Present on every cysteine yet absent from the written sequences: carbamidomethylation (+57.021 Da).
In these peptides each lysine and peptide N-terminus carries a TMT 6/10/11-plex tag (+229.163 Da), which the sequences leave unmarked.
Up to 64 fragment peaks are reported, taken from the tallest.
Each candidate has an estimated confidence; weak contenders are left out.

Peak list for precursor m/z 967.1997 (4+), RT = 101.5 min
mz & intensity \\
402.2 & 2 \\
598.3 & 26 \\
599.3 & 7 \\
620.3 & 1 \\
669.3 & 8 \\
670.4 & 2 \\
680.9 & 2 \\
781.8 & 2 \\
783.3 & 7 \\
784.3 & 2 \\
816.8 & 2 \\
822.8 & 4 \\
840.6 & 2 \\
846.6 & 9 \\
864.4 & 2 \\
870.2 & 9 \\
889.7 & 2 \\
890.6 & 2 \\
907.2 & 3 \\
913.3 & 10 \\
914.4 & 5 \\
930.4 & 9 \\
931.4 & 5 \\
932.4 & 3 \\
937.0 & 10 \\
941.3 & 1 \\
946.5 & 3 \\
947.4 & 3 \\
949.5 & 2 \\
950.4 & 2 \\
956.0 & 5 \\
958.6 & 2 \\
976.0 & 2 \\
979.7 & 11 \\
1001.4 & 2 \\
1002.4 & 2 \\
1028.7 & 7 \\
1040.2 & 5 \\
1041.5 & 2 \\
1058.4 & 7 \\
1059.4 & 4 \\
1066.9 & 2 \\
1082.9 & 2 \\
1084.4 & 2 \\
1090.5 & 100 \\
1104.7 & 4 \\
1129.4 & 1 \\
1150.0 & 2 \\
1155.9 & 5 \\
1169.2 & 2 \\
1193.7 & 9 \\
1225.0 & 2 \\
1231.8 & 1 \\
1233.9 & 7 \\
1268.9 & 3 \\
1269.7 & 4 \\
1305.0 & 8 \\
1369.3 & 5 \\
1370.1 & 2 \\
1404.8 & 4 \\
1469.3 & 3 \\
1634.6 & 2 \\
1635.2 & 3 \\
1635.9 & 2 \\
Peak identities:
  598.3 y5
  669.3 y6
  783.3 y7
  930.4 y8
  1001.4 y9
  1058.4 y10
  1193.7 y33(3+)
  781.8 b12(2+)
  1268.9 b21(2+)
  1305.0 b22(2+)
  1369.3 b23(2+)
  1404.8 b24(2+)
  1635.2 b29(2+)
  599.3 y5 iso1
  670.4 y6 iso1
  784.3 y7 iso1
  931.4 y8 iso1
  1002.4 y9 iso1
  1059.4 y10 iso1
Best hit: GVNFAEEPMRSDSENGEEEEAAEAGAFNAPVINR [very high, 99%]
Modifications: only the fixed ones | Source protein: cAMP-dependent protein kinase type II-beta regulatory subunit (Prkar2b, P31324) | Residues: 73-106 | Taxon: Mus musculus | Stretches of unproven order: V2-D12, S13-A21, P30-R34

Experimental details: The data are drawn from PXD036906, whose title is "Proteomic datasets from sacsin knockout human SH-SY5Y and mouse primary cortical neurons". The sample was taken from Mus musculus. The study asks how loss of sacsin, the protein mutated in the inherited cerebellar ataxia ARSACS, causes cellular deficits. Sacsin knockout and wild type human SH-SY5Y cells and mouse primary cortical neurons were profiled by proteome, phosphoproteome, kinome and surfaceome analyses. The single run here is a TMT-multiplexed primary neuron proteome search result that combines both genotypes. Protease: trypsin. Frag. method: CID. Fragment m/z values are accurate only to about 0.5.